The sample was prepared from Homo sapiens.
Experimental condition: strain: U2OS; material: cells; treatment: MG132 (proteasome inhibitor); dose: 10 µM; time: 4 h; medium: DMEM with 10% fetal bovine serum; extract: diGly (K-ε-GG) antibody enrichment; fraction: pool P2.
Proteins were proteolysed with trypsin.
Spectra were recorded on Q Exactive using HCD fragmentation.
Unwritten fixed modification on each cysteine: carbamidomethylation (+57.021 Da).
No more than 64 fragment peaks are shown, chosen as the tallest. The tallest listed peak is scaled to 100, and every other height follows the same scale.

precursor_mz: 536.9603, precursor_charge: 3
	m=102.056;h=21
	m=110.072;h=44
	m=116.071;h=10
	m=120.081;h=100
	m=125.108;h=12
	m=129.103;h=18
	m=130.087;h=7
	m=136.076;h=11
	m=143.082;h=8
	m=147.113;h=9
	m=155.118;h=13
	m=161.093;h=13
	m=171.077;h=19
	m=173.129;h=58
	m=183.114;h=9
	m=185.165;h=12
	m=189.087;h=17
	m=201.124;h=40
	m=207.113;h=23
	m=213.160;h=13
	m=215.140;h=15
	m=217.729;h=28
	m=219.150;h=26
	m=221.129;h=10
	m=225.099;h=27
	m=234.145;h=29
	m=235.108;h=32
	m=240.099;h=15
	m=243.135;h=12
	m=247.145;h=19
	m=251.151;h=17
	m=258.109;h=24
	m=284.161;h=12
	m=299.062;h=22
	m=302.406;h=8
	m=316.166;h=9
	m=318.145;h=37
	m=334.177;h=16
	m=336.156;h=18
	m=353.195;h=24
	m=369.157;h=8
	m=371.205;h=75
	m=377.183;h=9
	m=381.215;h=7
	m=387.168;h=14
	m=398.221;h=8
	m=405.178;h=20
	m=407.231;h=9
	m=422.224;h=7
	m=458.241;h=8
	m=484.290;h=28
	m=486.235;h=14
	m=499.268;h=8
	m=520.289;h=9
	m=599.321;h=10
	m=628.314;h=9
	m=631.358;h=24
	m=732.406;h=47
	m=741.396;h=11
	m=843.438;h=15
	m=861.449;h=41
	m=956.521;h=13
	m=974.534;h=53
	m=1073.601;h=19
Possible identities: {"LSTSFVLETFIHSK": "firm, 99%"}
Chemical formula: C75H117N17O22; Theoretical neutral mass: 1607.8559 Da; Mass error: +2.0 ppm; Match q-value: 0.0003; Species: Homo sapiens; Order not shown by the fragments: T3-F5
Annotation:
* 102.056 = imm. E
* 110.072 = imm. H
* 120.081 = imm. F
* 129.103 = y1-H2O
* 130.087 = y1-NH3
* 147.113 = y1
* 161.093 = int(ST-CO)
* 171.077 = int(ST-H2O)
* 173.129 = a2
* 183.114 = b2-H2O
* 185.165 = int(VL-CO)
* 189.087 = int(ST)
* 201.124 = b2
* 207.113 = int(SF-CO)
* 213.160 = int(VL)
* 215.140 = int(LE-CO)
* 219.150 = int(FV-CO)
* 225.099 = int(HS)
* 234.145 = y2
* 235.108 = int(SF)
* 243.135 = int(LE)
* 247.145 = int(FV)
* 251.151 = int(IH)
* 284.161 = b3-H2O
* 316.166 = int(SFV-H2O)
* 318.145 = int(TSF-H2O)
* 334.177 = int(SFV)
* 336.156 = int(TSF)
* 353.195 = y3-H2O
* 371.205 = y3
* 398.221 = int(FIH)
* 422.224 = y7-H2O(2+)
* 484.290 = y4
* 499.268 = y13(3+)
* 631.358 = y5
* 732.406 = y6
* 843.438 = y7-H2O
* 861.449 = y7
* 956.521 = y8-H2O
* 974.534 = y8
* 1073.601 = y9